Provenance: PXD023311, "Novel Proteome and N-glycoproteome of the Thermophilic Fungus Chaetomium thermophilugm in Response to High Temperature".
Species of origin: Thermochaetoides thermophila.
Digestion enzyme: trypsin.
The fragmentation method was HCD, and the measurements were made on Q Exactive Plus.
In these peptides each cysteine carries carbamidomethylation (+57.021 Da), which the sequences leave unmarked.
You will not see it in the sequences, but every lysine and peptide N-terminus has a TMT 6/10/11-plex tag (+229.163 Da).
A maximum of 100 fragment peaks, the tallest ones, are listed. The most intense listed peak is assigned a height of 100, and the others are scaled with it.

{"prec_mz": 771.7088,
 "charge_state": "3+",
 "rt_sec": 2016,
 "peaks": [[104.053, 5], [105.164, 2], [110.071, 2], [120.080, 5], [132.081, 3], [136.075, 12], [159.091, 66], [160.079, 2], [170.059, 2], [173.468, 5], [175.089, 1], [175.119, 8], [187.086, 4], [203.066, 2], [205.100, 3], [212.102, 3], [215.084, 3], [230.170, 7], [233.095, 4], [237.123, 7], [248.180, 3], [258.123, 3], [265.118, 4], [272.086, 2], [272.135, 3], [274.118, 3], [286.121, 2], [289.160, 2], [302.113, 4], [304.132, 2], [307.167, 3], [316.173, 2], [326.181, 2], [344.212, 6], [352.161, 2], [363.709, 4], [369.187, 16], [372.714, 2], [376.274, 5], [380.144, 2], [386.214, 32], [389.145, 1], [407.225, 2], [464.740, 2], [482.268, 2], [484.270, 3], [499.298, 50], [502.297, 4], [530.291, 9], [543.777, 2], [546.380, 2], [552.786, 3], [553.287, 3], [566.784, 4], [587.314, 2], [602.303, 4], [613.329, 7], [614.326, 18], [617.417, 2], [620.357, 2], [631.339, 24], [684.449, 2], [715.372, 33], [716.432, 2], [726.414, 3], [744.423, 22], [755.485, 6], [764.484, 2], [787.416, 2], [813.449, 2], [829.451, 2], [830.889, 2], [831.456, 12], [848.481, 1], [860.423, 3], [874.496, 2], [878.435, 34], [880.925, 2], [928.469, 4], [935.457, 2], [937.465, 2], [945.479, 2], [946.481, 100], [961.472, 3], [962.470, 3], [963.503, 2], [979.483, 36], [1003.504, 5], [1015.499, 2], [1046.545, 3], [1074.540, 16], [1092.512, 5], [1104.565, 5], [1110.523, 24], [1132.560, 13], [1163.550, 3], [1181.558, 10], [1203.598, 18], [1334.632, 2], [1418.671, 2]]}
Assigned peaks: 175.119 (y1) | 289.160 (y2) | 386.214 (y3) | 499.298 (y4) | 614.326 (y5) | 715.372 (y6) | 878.435 (y7) | 979.483 (y8) | 1110.523 (y9) | 1181.558 (y10) | 344.212 (b1) | 530.291 (b2) | 631.339 (b3) | 744.423 (b4) | 831.456 (b5) | 946.481 (b6) | 1132.560 (b7) | 1203.598 (b8) | 1334.632 (b9) | 272.135 (y2-NH3) | 369.187 (y3-NH3) | 482.268 (y4-NH3) | 860.423 (y7-H2O) | 961.472 (y8-H2O) | 1092.512 (y9-H2O) | 1163.550 (y10-H2O) | 613.329 (b3-H2O) | 726.414 (b4-H2O) | 813.449 (b5-H2O) | 928.469 (b6-H2O) | 1418.671 (b10-NH3) | 502.297 (a2) | 716.432 (a4) | 1104.565 (a7) | 203.066 (int SD) | 205.100 (int MT-CO) | 212.102 (int PN) | 215.084 (int MT-H2O) | 233.095 (int MT) | 237.123 (int TY-CO) | 258.123 (int WA) | 265.118 (int TY) | 274.118 (int DW-CO) | 286.121 (int AMT-H2O) | 302.113 (int DW) | 304.132 (int AMT) | 380.144 (int YTD) | 389.145 (int SDW) | 104.053 (M immonium) | 136.075 (Y immonium) | 159.091 (W immonium) | 230.170 (cleaved tag) | 962.470 (y8-H2O M+1)
What it could be:
#1 NWTLSDWAMTYTDLPNR - 99%
PTMs: only the fixed ones
Formula: C101[13C]4H154N25[15N]O31S
Calculated mass: 2312.1099 Da
Error: -2.3 ppm
Protein's organism: Chaetomium thermophilum